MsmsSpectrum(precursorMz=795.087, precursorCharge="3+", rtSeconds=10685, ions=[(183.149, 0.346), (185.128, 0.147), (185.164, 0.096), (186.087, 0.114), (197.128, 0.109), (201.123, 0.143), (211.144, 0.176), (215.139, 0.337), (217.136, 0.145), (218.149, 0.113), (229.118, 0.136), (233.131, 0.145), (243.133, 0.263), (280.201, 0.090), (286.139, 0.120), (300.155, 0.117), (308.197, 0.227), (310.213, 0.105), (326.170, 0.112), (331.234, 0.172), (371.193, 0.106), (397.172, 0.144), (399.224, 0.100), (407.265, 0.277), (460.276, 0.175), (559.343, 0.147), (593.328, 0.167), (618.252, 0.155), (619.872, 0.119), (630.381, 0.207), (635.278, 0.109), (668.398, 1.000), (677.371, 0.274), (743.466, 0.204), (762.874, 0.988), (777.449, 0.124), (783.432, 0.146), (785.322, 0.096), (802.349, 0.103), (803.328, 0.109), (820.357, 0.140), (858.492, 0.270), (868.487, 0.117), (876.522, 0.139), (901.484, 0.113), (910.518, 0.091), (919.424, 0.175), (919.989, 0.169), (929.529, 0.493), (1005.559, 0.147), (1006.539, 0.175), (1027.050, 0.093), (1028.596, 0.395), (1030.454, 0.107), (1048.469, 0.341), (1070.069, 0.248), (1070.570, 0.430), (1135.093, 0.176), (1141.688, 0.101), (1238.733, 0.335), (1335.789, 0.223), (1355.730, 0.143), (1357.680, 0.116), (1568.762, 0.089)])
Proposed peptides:
  SGGFTNAGQVEPPIVADIAVELAK	high
Calculated mass: 2382.2431 Da
Intensity explained: 65%
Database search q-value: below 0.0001
Source protein: 8-amino-7-oxononanoate synthase (bioF-2, Q8KGB7)
Location: 2-25
Neutral mass: 2382.239 Da
Order not shown by the fragments: S1-N6, G8-Q9, A23-K24
Interpreted peaks:
ion	m/z
y2	218.149
y3	331.234
y4	460.276
y5	559.343
y6	630.381
y7	743.466
y8	858.492
y9	929.529
y10	1028.596
y11	1141.688
y12	1238.733
y12++	619.872
y13	1335.789
y13++	668.398
y18++	910.518
b7	635.278
b9	820.357
b10	919.424
b11	1048.469
y2-NH3	201.123
b7-NH3	618.252
b9-H2O	802.349
b9-NH3	803.328
b11-H2O	1030.454
PI-CO internal	183.149
IA internal	185.128
NA internal	186.087
PI internal	211.144
EL-CO internal	215.139
VE internal	229.118
EL internal	243.133
VAD internal	286.139
ADI internal	300.155
PPI internal	308.197
PIV internal	310.213
VEP internal	326.170
ADIA internal	371.193
IVAD internal	399.224
PPIV internal	407.265
PPIVAD internal	593.328

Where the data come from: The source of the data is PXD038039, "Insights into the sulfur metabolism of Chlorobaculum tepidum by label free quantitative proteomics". Species: Chlorobaculum tepidum TLS. Digestion protease: trypsin. The experiment used HCD for fragmentation.